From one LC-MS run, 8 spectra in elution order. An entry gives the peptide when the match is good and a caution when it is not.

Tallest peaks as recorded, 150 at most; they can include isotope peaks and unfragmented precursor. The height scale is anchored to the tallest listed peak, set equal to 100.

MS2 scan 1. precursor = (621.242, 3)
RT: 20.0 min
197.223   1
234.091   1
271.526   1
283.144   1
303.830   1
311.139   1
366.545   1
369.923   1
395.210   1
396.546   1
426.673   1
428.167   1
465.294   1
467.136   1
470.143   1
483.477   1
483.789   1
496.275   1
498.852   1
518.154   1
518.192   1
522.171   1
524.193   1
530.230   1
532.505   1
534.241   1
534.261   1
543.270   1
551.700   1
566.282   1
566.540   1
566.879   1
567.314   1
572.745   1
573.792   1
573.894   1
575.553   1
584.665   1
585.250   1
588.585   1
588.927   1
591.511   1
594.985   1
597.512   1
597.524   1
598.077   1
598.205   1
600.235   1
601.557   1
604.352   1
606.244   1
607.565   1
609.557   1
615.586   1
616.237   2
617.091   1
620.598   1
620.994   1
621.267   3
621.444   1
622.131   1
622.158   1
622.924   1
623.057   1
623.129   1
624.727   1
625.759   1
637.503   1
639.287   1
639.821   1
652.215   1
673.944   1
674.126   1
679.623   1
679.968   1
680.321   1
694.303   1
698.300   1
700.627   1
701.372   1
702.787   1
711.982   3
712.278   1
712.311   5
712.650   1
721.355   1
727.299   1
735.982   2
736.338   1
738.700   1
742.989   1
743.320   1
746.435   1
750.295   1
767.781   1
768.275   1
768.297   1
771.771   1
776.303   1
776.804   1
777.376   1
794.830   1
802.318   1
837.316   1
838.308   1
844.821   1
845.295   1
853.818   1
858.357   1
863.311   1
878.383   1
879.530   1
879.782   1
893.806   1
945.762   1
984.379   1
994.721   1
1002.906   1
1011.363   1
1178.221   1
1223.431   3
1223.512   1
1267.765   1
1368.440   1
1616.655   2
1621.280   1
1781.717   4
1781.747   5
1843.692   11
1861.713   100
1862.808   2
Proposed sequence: FYGRDY[+79.9663]EY[+79.9663]NRYR
Reliability: 25%
Alternative assignments: FYGRDY[+79.9663]EYNRY[+79.9663]R, probability 20%; FYGRDYEY[+79.9663]NRY[+79.9663]R, probability 10%; another sequence or form, probability 45%
Assigned peaks, taking the likeliest candidate:
| m/z | ion |
|---|---|
| 283.144 | a2 |
| 311.139 | b2 |
| 588.585 | prec-H3PO4³⁺ |
| 639.287 | b5 |
| 767.781 | y10-NH3²⁺ |
| 776.303 | y10²⁺ |
| 776.804 | y10²⁺ M+1 |
| 1011.363 | b7 |
| 1223.431 | y7 |
| 1368.440 | b9 |
| 1861.713 | prec |

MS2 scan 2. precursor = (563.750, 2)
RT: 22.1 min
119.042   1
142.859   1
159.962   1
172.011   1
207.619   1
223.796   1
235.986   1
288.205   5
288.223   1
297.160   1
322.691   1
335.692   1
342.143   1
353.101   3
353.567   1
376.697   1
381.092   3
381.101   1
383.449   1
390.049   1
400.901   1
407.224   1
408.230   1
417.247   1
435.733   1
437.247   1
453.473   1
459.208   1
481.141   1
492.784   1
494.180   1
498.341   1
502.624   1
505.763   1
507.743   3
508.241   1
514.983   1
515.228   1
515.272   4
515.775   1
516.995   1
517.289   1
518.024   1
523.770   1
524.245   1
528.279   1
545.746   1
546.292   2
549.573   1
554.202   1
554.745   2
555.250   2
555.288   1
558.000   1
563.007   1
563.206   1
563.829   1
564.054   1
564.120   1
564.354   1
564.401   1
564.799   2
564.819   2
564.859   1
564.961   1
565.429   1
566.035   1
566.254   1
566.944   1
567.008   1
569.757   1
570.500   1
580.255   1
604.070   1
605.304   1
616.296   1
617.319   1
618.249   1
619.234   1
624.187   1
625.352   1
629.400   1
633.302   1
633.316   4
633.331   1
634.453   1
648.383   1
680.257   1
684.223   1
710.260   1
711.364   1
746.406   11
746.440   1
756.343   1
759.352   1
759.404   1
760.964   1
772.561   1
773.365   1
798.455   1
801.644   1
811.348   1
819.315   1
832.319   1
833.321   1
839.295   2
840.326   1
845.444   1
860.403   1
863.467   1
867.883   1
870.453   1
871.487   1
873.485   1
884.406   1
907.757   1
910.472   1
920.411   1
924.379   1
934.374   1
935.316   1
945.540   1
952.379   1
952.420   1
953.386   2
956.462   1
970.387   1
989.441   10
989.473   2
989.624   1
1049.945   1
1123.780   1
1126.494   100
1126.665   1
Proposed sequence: HY[+79.9663]LSEELR
Reliability: 99%
Alternative assignments: none
Modifications: phosphorylation on Y2; Theoretical neutral mass: 1125.4856 Da; Cleavages seen: 7 of 7
Assigned peaks:
| m/z | ion |
|---|---|
| 288.205 | y2 |
| 353.101 | a2 |
| 381.092 | b2 |
| 417.247 | y3 |
| 459.208 | int. LSEE |
| 494.180 | b3 |
| 528.279 | y4-H2O |
| 546.292 | y4 |
| 554.745 | prec-H2O²⁺ |
| 555.250 | prec-H2O²⁺ M+1 |
| 616.296 | y5-NH3 |
| 633.316 | y5 |
| 710.260 | b5 |
| 746.406 | y6 |
| 839.295 | b6 |
| 934.374 | b7-H2O |
| 952.379 | b7 |
| 953.386 | b7 M+1 |
| 989.441 | y7 |
| 1126.494 | prec |

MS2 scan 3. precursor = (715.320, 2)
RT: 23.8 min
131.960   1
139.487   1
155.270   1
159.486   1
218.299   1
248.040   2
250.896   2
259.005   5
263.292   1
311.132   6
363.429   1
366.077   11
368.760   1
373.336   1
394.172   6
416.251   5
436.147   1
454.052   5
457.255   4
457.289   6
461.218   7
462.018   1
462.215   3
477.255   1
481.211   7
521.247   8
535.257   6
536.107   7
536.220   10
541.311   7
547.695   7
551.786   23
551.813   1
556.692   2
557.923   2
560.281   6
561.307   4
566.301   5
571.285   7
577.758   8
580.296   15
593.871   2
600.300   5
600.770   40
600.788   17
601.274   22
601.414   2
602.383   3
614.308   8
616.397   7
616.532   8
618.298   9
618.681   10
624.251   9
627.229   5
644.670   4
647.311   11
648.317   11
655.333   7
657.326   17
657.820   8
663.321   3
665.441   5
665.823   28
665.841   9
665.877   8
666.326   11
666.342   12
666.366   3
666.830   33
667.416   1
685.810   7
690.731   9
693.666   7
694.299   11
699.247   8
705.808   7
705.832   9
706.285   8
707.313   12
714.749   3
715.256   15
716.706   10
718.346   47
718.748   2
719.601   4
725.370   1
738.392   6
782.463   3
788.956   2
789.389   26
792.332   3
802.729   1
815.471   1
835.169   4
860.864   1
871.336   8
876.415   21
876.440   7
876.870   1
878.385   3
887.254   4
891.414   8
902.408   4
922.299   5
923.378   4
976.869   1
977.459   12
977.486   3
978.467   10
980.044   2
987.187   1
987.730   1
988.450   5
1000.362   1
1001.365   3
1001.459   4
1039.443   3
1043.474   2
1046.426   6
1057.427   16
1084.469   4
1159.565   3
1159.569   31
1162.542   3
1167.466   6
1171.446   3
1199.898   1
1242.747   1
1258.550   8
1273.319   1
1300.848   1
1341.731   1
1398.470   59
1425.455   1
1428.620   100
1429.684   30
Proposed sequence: TAS[+79.9663]LTSAASVDGNR
Reliability: 50%
Alternative assignments: TASLT[+79.9663]SAASVDGNR, probability 50%
Assigned peaks, taking the likeliest candidate:
| m/z | ion |
|---|---|
| 461.218 | y4 |
| 536.220 | b5-H2O |
| 560.281 | y5 |
| 580.296 | y12-H3PO4²⁺ |
| 614.308 | b7-H3PO4 |
| 647.311 | y6 |
| 666.342 | prec-H3PO4²⁺ |
| 718.346 | y7 |
| 789.389 | y8 |
| 876.415 | y9 |
| 977.459 | y10 |
| 978.467 | y10 M+1 |
| 1084.469 | b11 |
| 1159.569 | y12-H3PO4 |

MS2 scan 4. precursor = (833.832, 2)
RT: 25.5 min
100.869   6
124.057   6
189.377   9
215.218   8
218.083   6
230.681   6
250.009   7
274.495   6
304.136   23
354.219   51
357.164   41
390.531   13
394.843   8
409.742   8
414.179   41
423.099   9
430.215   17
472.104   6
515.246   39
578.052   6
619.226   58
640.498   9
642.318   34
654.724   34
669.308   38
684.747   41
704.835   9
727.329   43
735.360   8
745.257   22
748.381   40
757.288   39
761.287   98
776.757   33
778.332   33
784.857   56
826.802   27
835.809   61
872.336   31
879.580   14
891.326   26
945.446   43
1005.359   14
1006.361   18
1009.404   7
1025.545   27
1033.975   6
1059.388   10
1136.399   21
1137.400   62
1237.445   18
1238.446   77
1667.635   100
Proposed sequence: GVAAMTMDEDY[+79.9663]QQK
Reliability: 90%
Alternative assignments: none
Modifications: phosphorylation on Y11; Theoretical neutral mass: 1665.6416 Da; Cleavages seen: 5 of 13
Assigned peaks:
| m/z | ion |
|---|---|
| 430.215 | b5 |
| 619.226 | y9²⁺ |
| 684.747 | y10²⁺ |
| 761.287 | y5 |
| 1005.359 | y7 |
| 1136.399 | y8 |
| 1237.445 | y9 |

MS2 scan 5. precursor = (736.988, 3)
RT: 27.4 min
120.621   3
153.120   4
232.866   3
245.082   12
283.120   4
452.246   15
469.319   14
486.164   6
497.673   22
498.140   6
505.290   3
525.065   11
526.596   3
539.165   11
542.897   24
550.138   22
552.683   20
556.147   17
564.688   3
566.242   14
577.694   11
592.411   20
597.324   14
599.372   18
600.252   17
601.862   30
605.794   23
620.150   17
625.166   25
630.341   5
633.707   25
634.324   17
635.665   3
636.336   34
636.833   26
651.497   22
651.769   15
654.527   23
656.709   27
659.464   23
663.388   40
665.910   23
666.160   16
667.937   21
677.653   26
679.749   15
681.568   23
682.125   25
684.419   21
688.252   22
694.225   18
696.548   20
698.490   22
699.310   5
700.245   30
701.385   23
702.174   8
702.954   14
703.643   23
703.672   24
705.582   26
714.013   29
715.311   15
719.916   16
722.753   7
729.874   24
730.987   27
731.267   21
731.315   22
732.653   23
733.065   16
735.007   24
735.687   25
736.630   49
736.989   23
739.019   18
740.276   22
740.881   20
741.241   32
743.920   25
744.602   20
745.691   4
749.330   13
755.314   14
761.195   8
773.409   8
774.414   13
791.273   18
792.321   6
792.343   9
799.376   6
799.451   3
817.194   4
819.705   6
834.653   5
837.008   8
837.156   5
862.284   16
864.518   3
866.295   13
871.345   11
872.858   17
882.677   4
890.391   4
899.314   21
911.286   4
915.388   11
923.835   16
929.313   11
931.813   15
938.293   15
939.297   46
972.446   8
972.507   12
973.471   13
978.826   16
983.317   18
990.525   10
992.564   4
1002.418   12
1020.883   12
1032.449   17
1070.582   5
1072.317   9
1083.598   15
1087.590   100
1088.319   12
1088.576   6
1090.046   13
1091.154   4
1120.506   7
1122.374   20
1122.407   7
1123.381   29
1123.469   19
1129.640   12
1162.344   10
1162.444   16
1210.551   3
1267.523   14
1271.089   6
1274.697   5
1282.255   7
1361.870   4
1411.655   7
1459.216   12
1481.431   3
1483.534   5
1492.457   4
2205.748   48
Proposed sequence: HY[+79.9663]SPEDEPSPEAQPIAAYK
Reliability: 85%
Alternative assignments: another sequence or form, probability 15%
Modifications: phosphorylation on Y2; Theoretical neutral mass: 2207.9412 Da; Cleavages seen: 5 of 18
Assigned peaks:
| m/z | ion |
|---|---|
| 452.246 | y4 |
| 552.683 | b9-H2O²⁺ |
| 636.336 | y12²⁺ |
| 636.833 | y12²⁺ M+1 |
| 694.225 | b5 |
| 730.987 | prec-H2O³⁺ |
| 731.315 | prec-H2O³⁺ M+1 |
| 736.989 | prec³⁺ |
| 773.409 | y7-NH3 |
| 938.293 | b7 |
| 972.507 | y9-H2O |
| 990.525 | y9 |
| 1087.590 | y10 |
| 1122.374 | b9 |

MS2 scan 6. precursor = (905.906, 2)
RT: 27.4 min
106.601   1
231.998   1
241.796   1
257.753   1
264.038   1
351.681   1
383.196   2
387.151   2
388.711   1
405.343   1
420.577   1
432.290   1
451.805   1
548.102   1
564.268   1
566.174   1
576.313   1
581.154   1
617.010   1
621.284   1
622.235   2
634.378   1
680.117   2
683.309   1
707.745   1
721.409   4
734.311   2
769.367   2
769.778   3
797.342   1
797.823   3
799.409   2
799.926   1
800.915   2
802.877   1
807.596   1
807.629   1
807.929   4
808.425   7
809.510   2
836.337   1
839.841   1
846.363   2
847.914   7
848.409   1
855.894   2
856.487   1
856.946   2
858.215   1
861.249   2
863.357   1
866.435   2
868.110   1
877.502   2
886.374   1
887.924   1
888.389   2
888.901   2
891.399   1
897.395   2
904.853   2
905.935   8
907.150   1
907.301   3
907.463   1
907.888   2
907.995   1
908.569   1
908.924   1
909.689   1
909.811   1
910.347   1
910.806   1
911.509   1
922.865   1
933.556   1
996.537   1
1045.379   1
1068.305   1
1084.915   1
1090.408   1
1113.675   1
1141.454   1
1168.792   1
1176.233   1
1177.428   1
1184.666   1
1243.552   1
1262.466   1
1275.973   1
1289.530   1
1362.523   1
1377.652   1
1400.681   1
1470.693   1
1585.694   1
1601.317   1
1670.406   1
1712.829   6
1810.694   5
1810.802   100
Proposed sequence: RS[+79.9663]SS[+79.9663]ELNGVSTTSVVK
Reliability: 20%
Alternative assignments: RSS[+79.9663]S[+79.9663]ELNGVSTTSVVK, probability 20%; RS[+79.9663]S[+79.9663]SELNGVSTTSVVK, probability 15%; another sequence or form, probability 45%
Assigned peaks, taking the likeliest candidate:
| m/z | ion |
|---|---|
| 432.290 | y4 |
| 634.378 | y6 |
| 721.409 | y7 |
| 836.337 | b7-H3PO4 |
| 877.502 | y9 |
| 897.395 | prec-NH3²⁺ |
| 1090.408 | b9 |
| 1177.428 | b10 |
| 1362.523 | b12-NH3 |
| 1400.681 | y13 |
| 1470.693 | y14-NH3 |
| 1810.802 | prec |

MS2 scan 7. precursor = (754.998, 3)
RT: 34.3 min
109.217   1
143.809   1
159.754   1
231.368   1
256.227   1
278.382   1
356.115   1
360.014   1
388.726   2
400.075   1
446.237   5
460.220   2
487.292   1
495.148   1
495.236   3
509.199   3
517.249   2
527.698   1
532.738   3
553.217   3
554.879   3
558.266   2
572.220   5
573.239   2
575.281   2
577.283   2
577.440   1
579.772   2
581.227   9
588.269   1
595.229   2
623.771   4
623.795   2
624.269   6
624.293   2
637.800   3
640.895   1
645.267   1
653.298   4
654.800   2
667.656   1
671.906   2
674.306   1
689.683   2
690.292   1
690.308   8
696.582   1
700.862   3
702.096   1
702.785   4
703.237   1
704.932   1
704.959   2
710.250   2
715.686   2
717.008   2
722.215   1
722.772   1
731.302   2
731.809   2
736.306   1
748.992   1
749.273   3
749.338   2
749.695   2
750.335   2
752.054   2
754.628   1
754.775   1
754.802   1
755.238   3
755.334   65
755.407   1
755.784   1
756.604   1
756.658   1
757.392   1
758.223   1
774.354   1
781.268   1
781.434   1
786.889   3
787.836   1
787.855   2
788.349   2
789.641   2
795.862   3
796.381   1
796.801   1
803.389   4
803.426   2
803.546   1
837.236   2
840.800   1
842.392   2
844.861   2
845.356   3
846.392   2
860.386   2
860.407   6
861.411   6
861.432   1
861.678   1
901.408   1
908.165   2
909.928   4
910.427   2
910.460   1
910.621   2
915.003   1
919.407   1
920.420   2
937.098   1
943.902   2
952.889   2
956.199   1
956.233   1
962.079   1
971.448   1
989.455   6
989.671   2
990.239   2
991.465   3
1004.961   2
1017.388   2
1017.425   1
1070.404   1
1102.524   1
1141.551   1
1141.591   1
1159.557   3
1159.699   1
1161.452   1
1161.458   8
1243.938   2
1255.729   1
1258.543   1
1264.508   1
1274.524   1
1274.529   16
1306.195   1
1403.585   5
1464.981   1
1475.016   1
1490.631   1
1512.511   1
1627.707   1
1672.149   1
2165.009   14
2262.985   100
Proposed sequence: RISHS[+79.9663]LY[+79.9663]SGIEGLDESPSR
Reliability: 40%
Alternative assignments: RIS[+79.9663]HSLY[+79.9663]SGIEGLDESPSR, probability 30%; RIS[+79.9663]HS[+79.9663]LYSGIEGLDESPSR, probability 25%
Assigned peaks, taking the likeliest candidate:
| m/z | ion |
|---|---|
| 446.237 | y4 |
| 460.220 | b7-H3PO4²⁺ |
| 495.236 | y9²⁺ |
| 509.199 | b7²⁺ |
| 572.220 | b9-H2O²⁺ |
| 575.281 | y5 |
| 581.227 | b9²⁺ |
| 623.795 | y12²⁺ |
| 624.293 | y12²⁺ M+1 |
| 653.298 | b11-H3PO4²⁺ |
| 690.308 | y6 |
| 736.306 | y13-H2O²⁺ |
| 748.992 | prec-H2O³⁺ |
| 774.354 | b6 |
| 795.862 | b14-H3PO4²⁺ |
| 803.389 | y7 |
| 842.392 | y8-H2O |
| 844.861 | b14²⁺ |
| 845.356 | b14²⁺ M+1 |
| 860.386 | b15-H3PO4²⁺ |
| 860.407 | y8 |
| 861.411 | y8 M+1 |
| 919.407 | b7-H3PO4 |
| 943.902 | b16-H2O²⁺ |
| 952.889 | b16²⁺ |
| 971.448 | y9-H2O |
| 989.455 | y9 |
| 1004.961 | y18-H3PO4²⁺ |
| 1017.388 | b7 |
| 1102.524 | y10 |
| 1141.551 | y11-H2O |
| 1159.557 | y11 |
| 1161.458 | b9 |
| 1274.529 | b10 |
| 1403.585 | b11 |
| 2262.985 | prec |

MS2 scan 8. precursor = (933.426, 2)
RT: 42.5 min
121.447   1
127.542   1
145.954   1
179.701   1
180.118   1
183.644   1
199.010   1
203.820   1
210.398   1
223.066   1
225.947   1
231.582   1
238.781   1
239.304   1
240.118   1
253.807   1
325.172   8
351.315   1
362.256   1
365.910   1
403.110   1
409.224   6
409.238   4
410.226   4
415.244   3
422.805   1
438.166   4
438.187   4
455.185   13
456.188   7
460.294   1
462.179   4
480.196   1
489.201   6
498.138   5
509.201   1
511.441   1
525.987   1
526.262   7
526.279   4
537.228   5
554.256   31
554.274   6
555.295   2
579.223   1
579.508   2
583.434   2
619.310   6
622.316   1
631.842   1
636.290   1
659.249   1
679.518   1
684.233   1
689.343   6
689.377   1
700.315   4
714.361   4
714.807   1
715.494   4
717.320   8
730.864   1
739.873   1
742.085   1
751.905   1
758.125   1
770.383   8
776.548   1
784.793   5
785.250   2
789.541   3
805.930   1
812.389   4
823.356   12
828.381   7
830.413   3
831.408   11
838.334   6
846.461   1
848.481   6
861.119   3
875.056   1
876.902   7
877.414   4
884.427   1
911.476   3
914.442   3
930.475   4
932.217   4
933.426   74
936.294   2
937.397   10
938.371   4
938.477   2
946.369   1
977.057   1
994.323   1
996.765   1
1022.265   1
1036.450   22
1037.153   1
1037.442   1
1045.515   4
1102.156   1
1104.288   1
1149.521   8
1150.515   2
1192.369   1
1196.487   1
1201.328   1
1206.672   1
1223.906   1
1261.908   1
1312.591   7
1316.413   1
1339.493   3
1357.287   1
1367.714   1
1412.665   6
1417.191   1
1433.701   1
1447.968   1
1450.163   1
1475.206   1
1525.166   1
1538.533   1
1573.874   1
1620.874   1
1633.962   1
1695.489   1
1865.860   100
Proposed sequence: NPDQVYLVDY[+79.9663]GLAYR
Reliability: 85%
Alternative assignments: another sequence or form, probability 15%
Modifications: phosphorylation on Y10; Theoretical neutral mass: 1864.8397 Da; Cleavages seen: 6 of 14
Assigned peaks:
| m/z | ion |
|---|---|
| 409.224 | y3 |
| 438.166 | b4-NH3 |
| 455.185 | b4 |
| 456.188 | b4 M+1 |
| 526.262 | a5 |
| 537.228 | b5-NH3 |
| 554.256 | b5 |
| 717.320 | b6 |
| 812.389 | b7-H2O |
| 830.413 | b7 |
| 884.427 | prec-H3PO4²⁺ |
| 911.476 | b8-H2O |
| 933.426 | prec²⁺ |
| 937.397 | y7 |
| 1036.450 | y8 |
| 1149.521 | y9 |
| 1150.515 | y9 M+1 |
| 1312.591 | y10 |

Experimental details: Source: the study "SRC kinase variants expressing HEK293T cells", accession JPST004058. The sample comes from Homo sapiens. Recorded for this sample: strain: HEK293T; material: cell lysate; extract: TiO2 phosphopeptide enrichment. Peptides were generated by digestion with trypsin.